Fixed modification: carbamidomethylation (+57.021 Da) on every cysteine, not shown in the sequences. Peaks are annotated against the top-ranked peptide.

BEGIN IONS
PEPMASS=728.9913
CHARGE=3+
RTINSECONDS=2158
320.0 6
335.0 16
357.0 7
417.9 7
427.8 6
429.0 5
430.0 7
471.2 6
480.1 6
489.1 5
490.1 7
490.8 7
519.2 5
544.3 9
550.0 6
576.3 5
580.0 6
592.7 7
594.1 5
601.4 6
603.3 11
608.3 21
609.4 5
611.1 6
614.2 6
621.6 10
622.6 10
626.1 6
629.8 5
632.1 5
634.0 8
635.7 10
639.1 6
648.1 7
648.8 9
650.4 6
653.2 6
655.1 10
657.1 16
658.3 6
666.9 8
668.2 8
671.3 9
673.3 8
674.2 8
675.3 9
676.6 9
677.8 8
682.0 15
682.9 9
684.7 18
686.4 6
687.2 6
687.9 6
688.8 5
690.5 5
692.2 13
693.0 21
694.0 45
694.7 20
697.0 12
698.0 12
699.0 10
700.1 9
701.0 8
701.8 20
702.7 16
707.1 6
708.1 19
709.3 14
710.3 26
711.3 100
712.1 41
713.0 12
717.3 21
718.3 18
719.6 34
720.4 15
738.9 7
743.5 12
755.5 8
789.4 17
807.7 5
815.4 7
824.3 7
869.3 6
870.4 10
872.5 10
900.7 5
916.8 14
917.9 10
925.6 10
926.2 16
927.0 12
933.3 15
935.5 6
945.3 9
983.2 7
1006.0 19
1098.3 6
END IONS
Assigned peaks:
* 335.0 = y2+
* 544.3 = b10++
* 608.3 = y4+
* 609.4 = y4+ 13C
* 657.1 = y10++
* 682.0 = b12++
* 738.9 = b13++
* 789.4 = b14++
* 872.5 = b8+
* 926.2 = b16++
* 933.3 = y16++
* 983.2 = y7+
* 1006.0 = b17++ or y17-H2O++
* 1098.3 = y8+
Candidates:
1. RYPPGTSLSQDCNTCICR (near certain, 99%)
Modified residues: only the fixed ones
Chemical formula: C87H141N29O31S3
Monoisotopic mass: 2183.9510 Da
Precursor error: +0.5 ppm
Backbone bonds with an ion: 8 of 17
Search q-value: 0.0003
Observed mass: 2183.952 Da
Order not shown by the fragments: R1-Y2, P3-L8, S9-Q10, C15-I16, C17-R18

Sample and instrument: Protease: trypsin. Tandem mass spectra were obtained by CID. Expect fragment mass errors of up to 0.5 m/z.